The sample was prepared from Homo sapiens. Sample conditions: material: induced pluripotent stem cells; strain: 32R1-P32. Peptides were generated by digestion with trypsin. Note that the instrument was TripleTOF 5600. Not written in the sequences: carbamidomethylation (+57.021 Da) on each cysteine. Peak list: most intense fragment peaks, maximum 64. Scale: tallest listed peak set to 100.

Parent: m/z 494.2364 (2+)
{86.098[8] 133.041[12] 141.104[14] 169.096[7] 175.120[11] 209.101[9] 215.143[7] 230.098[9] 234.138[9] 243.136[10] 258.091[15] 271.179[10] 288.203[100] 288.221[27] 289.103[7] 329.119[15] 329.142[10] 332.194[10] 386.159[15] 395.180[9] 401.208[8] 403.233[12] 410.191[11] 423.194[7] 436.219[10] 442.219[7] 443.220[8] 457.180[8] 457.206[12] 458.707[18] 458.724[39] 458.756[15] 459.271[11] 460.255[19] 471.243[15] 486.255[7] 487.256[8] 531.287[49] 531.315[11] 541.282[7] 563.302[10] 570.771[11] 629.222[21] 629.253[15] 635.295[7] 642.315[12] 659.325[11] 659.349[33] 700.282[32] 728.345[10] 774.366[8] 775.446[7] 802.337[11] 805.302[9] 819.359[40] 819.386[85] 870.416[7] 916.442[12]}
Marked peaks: 175.120 is y1 +R, 288.203 is y2 +L, 403.233 is y3 +D, 460.255 is y4 +G, 531.287 is y5 +A, 659.349 is y6 +Q, 819.386 is y7 +C, 410.191 is y7²⁺, 916.442 is y8 +P, 458.724 is y8²⁺, 169.096 is b2 +AP, 457.180 is b4 +CQ, 700.282 is b7 +AGD, 271.179 is y2-NH3, 443.220 is y4-NH3, 642.315 is y6-NH3, 802.337 is y7-NH3, 141.104 is a2, 230.098 is internal PC-CO, 258.091 is internal PC, 86.098 is imm(L/I)
Plausible peptides:
- APCQAGDLR	0.99
PTMs: only the fixed ones
Formula: C39H66N14O14S
Precursor error: -2.1 ppm
Intensity explained: 54%
Backbone bonds with an ion: 8 of 8
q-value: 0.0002
From protein: Transcription factor SOX-2 (SOX2, P48431)
Neutral mass: 986.458 Da
Residues the ladder does not order: none